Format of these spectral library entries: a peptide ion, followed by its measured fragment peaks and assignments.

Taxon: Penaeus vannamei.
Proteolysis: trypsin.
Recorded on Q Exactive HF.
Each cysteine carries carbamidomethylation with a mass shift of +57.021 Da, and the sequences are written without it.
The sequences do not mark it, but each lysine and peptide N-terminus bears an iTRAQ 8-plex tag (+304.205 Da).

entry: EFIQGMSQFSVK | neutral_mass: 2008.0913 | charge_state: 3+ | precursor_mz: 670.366
M/Z, Abund, assignment
101.071, 7.4, immonium Q
102.055, 3.5, immonium E
104.053, 14.7, immonium M
110.071, 12.9, 
130.065, 4.7, 
136.076, 14.4, 
139.086, 6.8, 
141.092, 17.9, 
143.101, 14.1, 
143.110, 6.6, 
145.099, 25.6, 
145.108, 4.6, 
147.109, 19.7, 
149.116, 6.8, 
159.091, 17.7, 
159.103, 4.7, 
160.088, 3.6, 
161.110, 6.0, 
163.111, 7.4, 
169.097, 4.2, 
175.119, 5.5, 
183.149, 4.6, 
186.087, 4.6, 
199.107, 5.7, 
201.182, 39.4, 
203.183, 25.3, 
205.190, 10.2, 
216.099, 11.1, 
219.192, 49.4, 
221.194, 18.4, 
223.201, 10.4, 
227.103, 11.8, 
253.079, 32.3, 
305.208, 25.4, 
340.185, 4.0, 
347.706, 5.3, 
376.245, 14.6, 
381.137, 4.8, 
388.280, 7.3, 
390.299, 7.7, 
417.294, 4.3, 
418.293, 42.7, 
420.234, 9.2, 
423.223, 6.5, 
434.253, 15.8, b1
440.246, 12.0, 
447.282, 17.4, 
450.309, 3.4, 
451.314, 100.0, y1
452.175, 6.3, 
461.298, 6.3, 
507.269, 4.8, 
530.361, 3.4, 
531.375, 11.8, 
550.385, 16.0, y2
565.361, 12.0, 
566.338, 6.2, 
580.315, 4.3, 
581.321, 28.5, b2
590.304, 8.9, 
608.318, 13.2, 
609.313, 3.8, 
637.410, 26.6, y3
639.374, 3.5, 
648.378, 5.6, 
664.431, 11.0, 
666.410, 4.8, a3
676.894, 16.4, 
679.422, 6.8, 
693.428, 5.4, 
694.409, 23.6, b3
707.427, 16.3, 
708.421, 6.9, 
719.434, 3.7, 
721.400, 13.9, 
733.434, 8.5, 
733.932, 9.0, 
751.434, 4.2, 
777.499, 6.3, 
778.495, 7.1, 
784.486, 12.0, y4
790.472, 4.1, 
822.461, 16.0, b4
824.464, 6.9, 
868.465, 8.8, 
879.483, 28.6, b5
892.545, 11.6, 
923.478, 6.3, 
924.563, 3.9, 
925.565, 18.4, 
945.501, 5.8, 
981.559, 3.8, y6-H2O
982.546, 3.7, y6-NH3
1010.531, 7.1, b6
1038.651, 26.2, 
1079.554, 3.7, b7-H2O
1124.659, 5.9, 
1182.738, 4.1, 
1200.752, 4.6, 
1225.617, 4.3, b8
Confidence: 0.99

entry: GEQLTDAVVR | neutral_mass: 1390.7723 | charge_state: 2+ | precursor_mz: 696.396
M/Z, Abund, assignment
110.071, 37.4, 
112.087, 10.2, immonium R-NH3
129.102, 5.5, 
133.042, 7.9, 
136.076, 14.3, 
139.087, 13.2, 
141.093, 18.8, 
143.101, 27.7, 
145.099, 36.7, 
145.110, 15.3, 
147.109, 15.6, 
149.116, 12.0, 
156.077, 7.4, 
157.096, 8.6, 
158.079, 14.9, 
158.093, 13.8, y1-NH3
159.091, 11.6, 
159.104, 15.6, 
160.088, 10.2, 
161.111, 13.6, 
163.098, 6.3, 
163.111, 26.0, 
175.119, 84.0, y1
201.182, 100.0, 
203.183, 37.9, 
205.190, 20.3, 
210.025, 5.2, 
219.192, 52.4, 
221.194, 22.4, 
223.200, 15.9, 
239.103, 4.6, 
250.081, 9.0, 
253.079, 9.4, 
257.160, 10.2, y2-NH3
265.129, 11.7, 
274.117, 5.9, 
274.186, 7.9, y2
275.115, 6.2, 
292.127, 5.1, 
293.124, 15.4, 
296.158, 16.3, 
304.225, 8.2, 
305.208, 26.9, 
317.172, 8.8, 
318.122, 16.3, 
321.200, 5.9, 
323.218, 11.4, 
344.170, 8.4, 
350.145, 13.7, 
360.172, 5.0, 
362.233, 13.5, b1
363.164, 7.1, 
376.246, 34.4, 
389.158, 7.2, 
418.293, 8.1, 
420.234, 34.3, 
444.291, 52.6, y4
451.312, 30.7, 
460.252, 5.0, 
462.256, 4.5, 
468.270, 6.5, 
491.275, 8.5, b2
504.198, 5.3, 
521.227, 40.5, 
582.363, 4.8, 
592.324, 19.9, 
619.335, 9.8, b3
648.341, 14.6, 
660.368, 5.2, y6
679.300, 9.1, 
680.285, 8.5, 
732.407, 4.4, 
772.280, 6.4, 
799.314, 27.3, 
870.411, 14.5, 
901.507, 8.3, y8
929.513, 4.2, 
942.443, 7.6, 
948.492, 11.7, b6
1015.390, 15.2, 
1019.529, 8.5, b7
1030.543, 4.4, y9
1086.417, 34.3, 
1087.392, 11.7, 
1087.568, 38.3, 
1088.598, 32.6, 
1089.575, 26.0, 
1099.621, 6.6, 
1172.445, 5.8, 
1173.626, 13.1, 
1174.591, 4.6, 
1175.591, 5.8, 
1230.544, 5.9, 
1231.618, 5.7, 
1232.650, 6.5, 
1246.528, 5.7, 
1247.666, 8.0, 
1248.539, 8.2, 
1249.701, 16.6, 
1250.667, 8.9, 
Confidence: 0.99

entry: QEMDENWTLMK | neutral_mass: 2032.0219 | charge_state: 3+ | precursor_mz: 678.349
M/Z, Abund, assignment
102.055, 7.7, immonium E
104.053, 7.4, immonium M
110.071, 17.4, 
129.102, 4.9, 
130.065, 96.7, 
132.081, 4.6, 
133.089, 5.0, 
136.076, 46.5, 
139.087, 4.4, 
141.093, 7.1, 
143.099, 27.2, 
143.110, 10.1, 
145.099, 37.5, 
145.110, 9.0, 
147.110, 6.7, 
152.070, 4.2, 
157.097, 5.0, 
158.081, 6.3, 
159.092, 86.5, immonium W
161.110, 6.3, 
163.111, 17.5, 
169.133, 6.4, 
175.119, 13.3, 
183.149, 5.4, 
185.092, 4.9, 
187.144, 12.0, 
192.102, 11.0, 
201.123, 11.0, 
201.182, 71.9, 
203.184, 8.5, 
205.190, 4.7, 
211.144, 4.3, 
213.087, 6.1, 
215.119, 4.2, 
215.139, 4.1, 
217.137, 4.9, 
219.192, 79.7, 
221.193, 8.2, 
223.200, 5.0, 
229.118, 4.9, 
233.130, 6.3, 
237.123, 12.1, 
245.077, 6.5, 
247.107, 4.7, 
250.150, 10.4, 
253.078, 11.9, 
301.426, 4.6, 
305.210, 29.9, cleaved tag
323.216, 5.0, 
327.124, 4.1, 
362.134, 4.3, 
380.145, 4.5, 
390.300, 4.7, 
404.277, 5.8, 
418.294, 36.5, 
420.239, 8.5, 
421.228, 4.1, 
433.270, 26.6, b1
450.312, 5.1, 
451.315, 100.0, y1
452.327, 15.6, 
487.767, 8.3, 
508.335, 13.6, 
531.379, 12.0, 
562.310, 15.9, b2
565.359, 11.6, 
571.246, 6.8, 
581.353, 6.2, 
582.357, 61.9, y2
596.762, 6.2, 
619.278, 5.3, 
621.424, 4.6, 
632.409, 5.7, 
686.277, 6.5, 
693.355, 10.6, b3
695.444, 25.9, y3
722.469, 4.5, 
723.472, 5.4, 
796.493, 16.4, y4
808.378, 21.1, b4
823.330, 8.5, 
823.515, 7.2, 
824.513, 14.5, 
936.415, 5.3, 
936.601, 5.8, 
937.419, 18.9, b5
937.609, 17.8, 
1049.691, 6.3, 
1050.689, 33.2, 
1051.462, 38.7, b6
1065.466, 4.8, 
1136.720, 10.1, 
1174.494, 5.5, 
1191.522, 16.5, 
1193.544, 4.9, 
1194.781, 4.8, 
1209.536, 4.6, 
1212.793, 10.1, 
1320.596, 4.1, 
1321.582, 6.1, 
Confidence: 0.99